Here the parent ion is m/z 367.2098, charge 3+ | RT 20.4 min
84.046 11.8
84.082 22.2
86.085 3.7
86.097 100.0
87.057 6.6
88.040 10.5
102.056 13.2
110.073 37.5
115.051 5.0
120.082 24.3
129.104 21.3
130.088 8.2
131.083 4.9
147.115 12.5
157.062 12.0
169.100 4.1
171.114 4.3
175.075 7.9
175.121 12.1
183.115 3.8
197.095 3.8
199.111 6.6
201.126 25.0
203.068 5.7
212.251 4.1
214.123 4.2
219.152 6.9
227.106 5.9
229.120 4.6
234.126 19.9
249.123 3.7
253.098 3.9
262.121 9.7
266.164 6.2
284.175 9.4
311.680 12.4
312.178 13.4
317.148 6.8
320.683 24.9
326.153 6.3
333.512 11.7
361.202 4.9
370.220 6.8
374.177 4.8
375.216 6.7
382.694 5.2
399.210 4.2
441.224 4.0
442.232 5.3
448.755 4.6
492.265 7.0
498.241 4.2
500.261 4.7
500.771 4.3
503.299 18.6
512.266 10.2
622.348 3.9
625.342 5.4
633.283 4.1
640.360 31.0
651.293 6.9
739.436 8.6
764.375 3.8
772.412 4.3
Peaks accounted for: 175.121 (y1 +R); 503.299 (y4 +TNL); 640.360 (y5 +H); 320.683 (y5++); 739.436 (y6 +V); 370.220 (y6++); 500.771 (y8++ +NF); 214.123 (b2 +VN); 622.348 (y5-H2O); 311.680 (y5-H2O++); 492.265 (y8-NH3++); 197.095 (b2-NH3); 361.202 (p-H2O+++); 234.126 (int. NF-CO); 262.121 (int. NF); 86.097 (immonium L/I); 87.057 (immonium N); 110.073 (immonium H); 120.082 (immonium F)
Best candidate: VNFVHTNLR
P(correct): 99%
Calculated mass: 1098.5934 Da | Matched intensity: 50% | Bonds covered: 6 of 8 | Species: Homo sapiens | Peptide ends: one end was not made by the enzyme | Order not shown by the fragments: T6-L8

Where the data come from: Organism of origin: Homo sapiens. Sample details: strain: HK-2; material: cells; treatment: sodium oxalate. Digestion of the proteins employed trypsin. Run on Q Exactive, fragmented with HCD.